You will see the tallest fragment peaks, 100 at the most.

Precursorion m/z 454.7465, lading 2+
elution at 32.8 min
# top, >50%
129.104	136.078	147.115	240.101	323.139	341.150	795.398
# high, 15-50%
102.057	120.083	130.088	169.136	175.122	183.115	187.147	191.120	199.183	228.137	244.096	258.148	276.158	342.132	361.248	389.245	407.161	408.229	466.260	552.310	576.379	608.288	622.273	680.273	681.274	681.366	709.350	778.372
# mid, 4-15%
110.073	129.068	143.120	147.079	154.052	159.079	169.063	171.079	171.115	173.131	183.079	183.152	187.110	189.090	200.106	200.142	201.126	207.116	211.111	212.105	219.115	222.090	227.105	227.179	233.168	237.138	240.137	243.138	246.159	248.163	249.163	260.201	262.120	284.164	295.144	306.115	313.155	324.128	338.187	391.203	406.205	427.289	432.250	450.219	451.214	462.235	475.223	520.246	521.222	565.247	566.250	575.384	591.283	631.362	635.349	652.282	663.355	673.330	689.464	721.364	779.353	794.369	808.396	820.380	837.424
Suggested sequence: INEYLEK
Assignment confidence: almost certain, 99%
Alternatives: none close
PTMs: none
Precursor error: +14.7 ppm
Matched intensity: 32%
Backbone bonds with an ion: 6 of 6
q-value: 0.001
Source protein: PRD domain-containing protein (RAK27_10085, A0AAW9JQQ1)
Neutral mass: 907.478 Da
Order not fixed by the main ion series: none
Fragment ions: y1 (147.115), y2 (276.158), y3 (389.245), y4 (552.310), y6 (795.398), b2 (228.137), b4 (520.246), y1-H2O (129.104), y1-NH3 (130.088), y2-H2O (258.148), y6-NH3 (778.372), b2-NH3 (211.111), a2 (200.142), EYL internal (406.205), NEY internal (407.161), imm. E (102.057), imm. Y (136.078)

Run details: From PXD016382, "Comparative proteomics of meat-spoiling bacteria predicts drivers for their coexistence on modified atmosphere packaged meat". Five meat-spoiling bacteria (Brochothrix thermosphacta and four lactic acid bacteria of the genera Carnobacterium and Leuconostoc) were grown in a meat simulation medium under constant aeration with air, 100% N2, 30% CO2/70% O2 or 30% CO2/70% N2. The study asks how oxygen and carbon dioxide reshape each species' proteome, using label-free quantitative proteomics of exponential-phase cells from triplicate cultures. Recorded for this sample: material: bacterial cells; medium: meat simulation medium; time: exponential growth phase. Peptides were produced with trypsin as the protease. Instrument: Q Exactive HF-X, HCD.